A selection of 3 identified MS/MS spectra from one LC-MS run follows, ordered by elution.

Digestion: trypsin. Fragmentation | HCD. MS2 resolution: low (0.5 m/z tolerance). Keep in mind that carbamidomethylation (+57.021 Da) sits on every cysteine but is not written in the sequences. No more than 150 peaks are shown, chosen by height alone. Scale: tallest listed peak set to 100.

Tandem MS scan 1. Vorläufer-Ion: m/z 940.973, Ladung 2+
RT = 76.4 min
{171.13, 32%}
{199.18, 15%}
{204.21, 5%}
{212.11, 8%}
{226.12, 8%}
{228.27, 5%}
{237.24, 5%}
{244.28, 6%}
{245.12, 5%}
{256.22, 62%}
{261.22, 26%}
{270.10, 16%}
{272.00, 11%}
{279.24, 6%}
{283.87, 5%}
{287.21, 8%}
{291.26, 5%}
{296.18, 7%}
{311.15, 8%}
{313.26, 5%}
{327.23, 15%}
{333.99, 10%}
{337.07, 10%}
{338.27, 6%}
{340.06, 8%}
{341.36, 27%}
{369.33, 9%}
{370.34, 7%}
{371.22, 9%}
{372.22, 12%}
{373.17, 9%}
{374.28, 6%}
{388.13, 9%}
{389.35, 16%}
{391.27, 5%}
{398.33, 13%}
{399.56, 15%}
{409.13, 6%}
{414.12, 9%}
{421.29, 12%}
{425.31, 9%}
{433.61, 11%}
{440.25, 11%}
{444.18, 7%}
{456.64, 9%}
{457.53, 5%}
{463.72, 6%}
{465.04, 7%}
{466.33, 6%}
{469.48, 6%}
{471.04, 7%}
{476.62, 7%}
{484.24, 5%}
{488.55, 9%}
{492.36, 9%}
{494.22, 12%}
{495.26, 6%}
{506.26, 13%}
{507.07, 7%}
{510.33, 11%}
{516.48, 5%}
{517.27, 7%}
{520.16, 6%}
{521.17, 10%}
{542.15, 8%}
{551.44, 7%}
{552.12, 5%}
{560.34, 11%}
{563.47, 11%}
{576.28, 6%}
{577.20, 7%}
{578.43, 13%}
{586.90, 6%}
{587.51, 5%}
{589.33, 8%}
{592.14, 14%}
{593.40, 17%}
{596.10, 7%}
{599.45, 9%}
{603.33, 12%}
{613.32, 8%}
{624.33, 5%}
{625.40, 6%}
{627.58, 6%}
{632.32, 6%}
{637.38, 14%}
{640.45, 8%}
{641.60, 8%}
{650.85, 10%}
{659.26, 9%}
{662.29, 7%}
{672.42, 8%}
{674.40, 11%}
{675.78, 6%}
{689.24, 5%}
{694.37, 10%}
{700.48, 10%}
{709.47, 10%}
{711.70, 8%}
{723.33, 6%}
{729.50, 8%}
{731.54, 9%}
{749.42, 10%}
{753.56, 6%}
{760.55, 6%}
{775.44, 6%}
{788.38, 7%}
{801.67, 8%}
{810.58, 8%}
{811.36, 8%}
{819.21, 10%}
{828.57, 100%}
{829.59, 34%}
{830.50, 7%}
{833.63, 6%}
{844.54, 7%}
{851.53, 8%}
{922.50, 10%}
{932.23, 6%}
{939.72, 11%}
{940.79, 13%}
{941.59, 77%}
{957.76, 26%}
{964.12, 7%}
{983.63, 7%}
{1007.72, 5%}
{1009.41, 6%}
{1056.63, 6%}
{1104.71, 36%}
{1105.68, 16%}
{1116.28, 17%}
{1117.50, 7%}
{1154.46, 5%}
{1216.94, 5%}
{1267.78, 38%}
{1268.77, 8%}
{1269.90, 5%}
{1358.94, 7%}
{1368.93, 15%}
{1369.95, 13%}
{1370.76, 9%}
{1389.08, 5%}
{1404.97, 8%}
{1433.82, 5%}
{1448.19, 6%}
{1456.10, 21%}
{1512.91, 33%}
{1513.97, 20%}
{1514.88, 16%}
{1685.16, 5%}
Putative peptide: VVGIGSTYFEPQDVQGGK (prob. 99%)
Modified residues: none | Elemental formula: C84H129N21O28 | Explained intensity: 36% | Protein match: Iron ABC transporter, periplasmic substrate-binding protein (DR_B0125, Q9RZK2) | Protein positions: 68-85 | Neutral mass: 1879.931 Da
Fragment ions: 171.13 is a2 | 199.18 is b2 | 204.21 is y2 | 228.27 is a3 | 244.28 is y3-NH3 | 256.22 is b3 | 261.22 is y3 | 341.36 is a4 | 369.33 is b4 | 371.22 is y4-H2O | 389.35 is y4 | 398.33 is a5 | 488.55 is y5 | 603.33 is y6 | 731.54 is y7 | 810.58 is y8-H2O | 828.57 is y8 | 829.59 is y8 isotope | 957.76 is y9 | 1104.71 is y10 | 1105.68 is y10 isotope | 1267.78 is y11 | 1268.77 is y11 isotope | 1368.93 is y12 | 1369.95 is y12 isotope | 1512.91 is y14 | 1513.97 is y14 isotope

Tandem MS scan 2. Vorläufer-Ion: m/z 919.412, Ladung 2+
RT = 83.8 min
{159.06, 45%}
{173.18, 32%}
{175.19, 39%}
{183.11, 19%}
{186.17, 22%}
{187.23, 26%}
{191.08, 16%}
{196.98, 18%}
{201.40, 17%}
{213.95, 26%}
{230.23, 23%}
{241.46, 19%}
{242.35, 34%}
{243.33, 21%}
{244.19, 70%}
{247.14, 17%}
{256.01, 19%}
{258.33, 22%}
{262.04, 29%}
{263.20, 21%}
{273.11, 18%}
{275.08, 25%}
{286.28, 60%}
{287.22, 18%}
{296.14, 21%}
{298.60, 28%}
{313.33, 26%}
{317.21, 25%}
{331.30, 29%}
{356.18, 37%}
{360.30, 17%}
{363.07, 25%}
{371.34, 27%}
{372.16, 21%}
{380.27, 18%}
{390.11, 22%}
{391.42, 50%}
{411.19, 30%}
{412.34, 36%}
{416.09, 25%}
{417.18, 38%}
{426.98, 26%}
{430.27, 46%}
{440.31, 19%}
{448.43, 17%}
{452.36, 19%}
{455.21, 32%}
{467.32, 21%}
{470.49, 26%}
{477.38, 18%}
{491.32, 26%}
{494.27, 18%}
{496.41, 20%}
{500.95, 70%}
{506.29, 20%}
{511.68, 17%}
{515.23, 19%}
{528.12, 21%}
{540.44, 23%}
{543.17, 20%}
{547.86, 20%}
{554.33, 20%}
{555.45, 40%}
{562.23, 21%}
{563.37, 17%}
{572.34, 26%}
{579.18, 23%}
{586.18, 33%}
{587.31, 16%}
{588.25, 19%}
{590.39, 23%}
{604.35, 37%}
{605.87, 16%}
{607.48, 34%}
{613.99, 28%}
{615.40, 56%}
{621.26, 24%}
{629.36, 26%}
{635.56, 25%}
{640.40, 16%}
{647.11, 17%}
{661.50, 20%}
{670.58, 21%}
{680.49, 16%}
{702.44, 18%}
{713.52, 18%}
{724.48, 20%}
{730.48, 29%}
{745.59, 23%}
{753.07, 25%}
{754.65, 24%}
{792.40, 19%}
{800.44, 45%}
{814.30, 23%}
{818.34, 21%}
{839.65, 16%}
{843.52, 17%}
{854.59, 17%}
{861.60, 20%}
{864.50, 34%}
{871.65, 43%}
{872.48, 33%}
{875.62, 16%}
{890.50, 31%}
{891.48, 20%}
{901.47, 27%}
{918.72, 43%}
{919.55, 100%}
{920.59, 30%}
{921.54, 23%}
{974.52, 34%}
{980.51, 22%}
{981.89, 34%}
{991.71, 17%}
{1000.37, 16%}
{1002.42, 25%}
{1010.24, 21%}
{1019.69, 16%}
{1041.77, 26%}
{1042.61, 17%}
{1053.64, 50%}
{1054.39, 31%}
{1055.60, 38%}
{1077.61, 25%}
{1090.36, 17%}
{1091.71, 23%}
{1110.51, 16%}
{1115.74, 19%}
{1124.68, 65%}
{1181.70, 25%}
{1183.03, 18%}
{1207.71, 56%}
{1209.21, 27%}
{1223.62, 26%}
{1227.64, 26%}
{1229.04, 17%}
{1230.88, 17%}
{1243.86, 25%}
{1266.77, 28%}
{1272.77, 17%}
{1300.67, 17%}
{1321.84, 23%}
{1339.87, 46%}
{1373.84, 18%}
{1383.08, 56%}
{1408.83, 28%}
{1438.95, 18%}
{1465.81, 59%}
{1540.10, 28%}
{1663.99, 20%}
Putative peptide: DAWGSGGPGYQFPDEVR (prob. 99%)
Modified residues: none | Elemental formula: C82H112N22O27 | Explained intensity: 13% | Protein match: Peptidyl-prolyl cis-trans isomerase (DR_2542, Q9RRF0) | Protein positions: 73-89 | Neutral mass: 1836.809 Da
Fragment ions: 175.19 is y1 | 187.23 is b2 | 430.27 is b4 | 604.35 is y10²⁺ | 615.40 is y5 | 661.50 is y12²⁺ | 890.50 is y7 | 891.48 is y7 isotope | 1053.64 is y8 | 1110.51 is y9 | 1207.71 is y10 | 1223.62 is b12 | 1321.84 is y12 | 1408.83 is y13 | 1465.81 is y14

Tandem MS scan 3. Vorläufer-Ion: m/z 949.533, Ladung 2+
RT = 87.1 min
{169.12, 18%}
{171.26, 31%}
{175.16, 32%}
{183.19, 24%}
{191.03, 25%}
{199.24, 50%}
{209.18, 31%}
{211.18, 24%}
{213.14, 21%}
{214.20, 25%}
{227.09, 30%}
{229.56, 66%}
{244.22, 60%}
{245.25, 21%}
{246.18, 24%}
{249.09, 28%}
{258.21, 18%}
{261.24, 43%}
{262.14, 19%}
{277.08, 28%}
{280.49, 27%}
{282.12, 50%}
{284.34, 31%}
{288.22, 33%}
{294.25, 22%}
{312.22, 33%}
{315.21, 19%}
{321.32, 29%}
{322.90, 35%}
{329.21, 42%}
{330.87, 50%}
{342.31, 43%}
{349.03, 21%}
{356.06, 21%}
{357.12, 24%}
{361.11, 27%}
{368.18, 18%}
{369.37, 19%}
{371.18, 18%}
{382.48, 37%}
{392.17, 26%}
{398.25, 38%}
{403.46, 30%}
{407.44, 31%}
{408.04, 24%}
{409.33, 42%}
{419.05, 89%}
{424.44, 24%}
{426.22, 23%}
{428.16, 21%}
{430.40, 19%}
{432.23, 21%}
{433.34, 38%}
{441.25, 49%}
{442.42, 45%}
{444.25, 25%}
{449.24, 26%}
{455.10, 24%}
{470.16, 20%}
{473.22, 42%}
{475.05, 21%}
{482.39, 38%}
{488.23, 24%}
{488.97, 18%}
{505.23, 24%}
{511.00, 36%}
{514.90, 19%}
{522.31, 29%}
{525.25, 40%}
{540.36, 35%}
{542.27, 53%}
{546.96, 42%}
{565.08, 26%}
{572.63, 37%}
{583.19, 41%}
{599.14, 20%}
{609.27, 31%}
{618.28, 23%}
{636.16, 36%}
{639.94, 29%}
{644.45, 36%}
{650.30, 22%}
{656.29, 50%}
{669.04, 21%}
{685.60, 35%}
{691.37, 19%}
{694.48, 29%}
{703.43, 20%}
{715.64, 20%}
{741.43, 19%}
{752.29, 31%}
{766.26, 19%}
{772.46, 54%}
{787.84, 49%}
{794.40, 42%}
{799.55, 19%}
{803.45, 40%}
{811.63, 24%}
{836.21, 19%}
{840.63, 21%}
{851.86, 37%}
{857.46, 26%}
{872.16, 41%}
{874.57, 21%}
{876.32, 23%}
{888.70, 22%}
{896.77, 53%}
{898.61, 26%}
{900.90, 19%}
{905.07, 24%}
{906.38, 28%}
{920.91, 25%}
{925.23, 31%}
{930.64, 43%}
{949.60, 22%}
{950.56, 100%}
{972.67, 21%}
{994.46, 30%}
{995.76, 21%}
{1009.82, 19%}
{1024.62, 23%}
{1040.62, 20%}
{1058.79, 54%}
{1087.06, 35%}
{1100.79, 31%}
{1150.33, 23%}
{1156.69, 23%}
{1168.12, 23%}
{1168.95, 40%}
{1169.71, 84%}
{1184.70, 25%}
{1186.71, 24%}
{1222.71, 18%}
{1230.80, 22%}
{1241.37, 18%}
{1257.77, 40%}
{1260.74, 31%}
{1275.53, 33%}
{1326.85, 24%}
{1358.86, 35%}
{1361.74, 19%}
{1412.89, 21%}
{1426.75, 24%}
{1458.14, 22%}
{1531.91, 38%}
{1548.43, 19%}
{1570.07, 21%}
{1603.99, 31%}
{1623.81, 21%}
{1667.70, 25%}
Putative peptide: VVLEVTAQQDGVLQSIAK (prob. 90%)
Modified residues: none | Elemental formula: C83H144N22O28 | Explained intensity: 13% | Protein match: Dihydrolipoyllysine-residue succinyltransferase component of 2-oxoglutarate dehydrogenase complex (DR_0083, Q9RY67) | Protein positions: 43-60 | Neutral mass: 1897.051 Da
Fragment ions: 171.26 is a2 | 199.24 is b2 | 284.34 is a3 | 294.25 is b3-H2O | 312.22 is b3 | 441.25 is b4 | 522.31 is b5-H2O | 540.36 is b5 | 694.48 is b7-H2O | 741.43 is y7-NH3 | 840.63 is b8 | 930.64 is y9 | 1040.62 is y10-H2O | 1058.79 is y10 | 1186.71 is y11 | 1222.71 is b12-NH3 | 1257.77 is y12 | 1358.86 is y13